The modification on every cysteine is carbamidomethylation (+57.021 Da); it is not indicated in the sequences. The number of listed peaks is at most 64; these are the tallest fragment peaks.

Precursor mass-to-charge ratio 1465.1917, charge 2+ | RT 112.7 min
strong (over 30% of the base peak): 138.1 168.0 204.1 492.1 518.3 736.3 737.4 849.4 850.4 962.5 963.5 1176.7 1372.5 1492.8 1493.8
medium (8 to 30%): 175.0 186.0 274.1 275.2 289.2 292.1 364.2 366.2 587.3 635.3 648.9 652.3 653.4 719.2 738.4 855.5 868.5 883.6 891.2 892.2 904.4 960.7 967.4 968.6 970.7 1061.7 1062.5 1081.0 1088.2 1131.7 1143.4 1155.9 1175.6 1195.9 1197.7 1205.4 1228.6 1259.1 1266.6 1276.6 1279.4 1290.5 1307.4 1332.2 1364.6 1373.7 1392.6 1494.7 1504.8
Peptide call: YQAELSQM(ox)QTQISETNVILSMDNNR - 99%
Molecular formula: C120H197N35O46S2 | Theoretical neutral mass: 2928.3593 Da | Mass error: +3.2 ppm | Matched intensity: 42% | Backbone bonds with an ion: 12 of 24 | Protein's organism: Homo sapiens | Measured neutral mass: 2928.369 Da | Specificity: one end was not made by the enzyme
Identified fragments: 175.0 is y1 | 289.2 is y2 | 518.3 is y4 | 736.3 is y6 | 849.4 is y7 | 962.5 is y8 | 1175.6 is y10 | 1276.6 is y11 | 1492.8 is y13 | 292.1 is b2 | 492.1 is b4 | 967.4 is b8 | 719.2 is y6-NH3 | 274.1 is b2-H2O | 587.3 is b5-H2O | 737.4 is y6+i | 850.4 is y7+i | 963.5 is y8+i | 1493.8 is y13+i

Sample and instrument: The sample derives from Homo sapiens. Sample conditions: material: neuron-derived exosomes from blood plasma; clinical group: Parkinson disease; extract: L1CAM immunocapture, S-trap tryptic digest. The protease used was trypsin. How were the spectra acquired? On Orbitrap Fusion, using HCD. Fragment masses are of low resolution, good to about 0.5 m/z.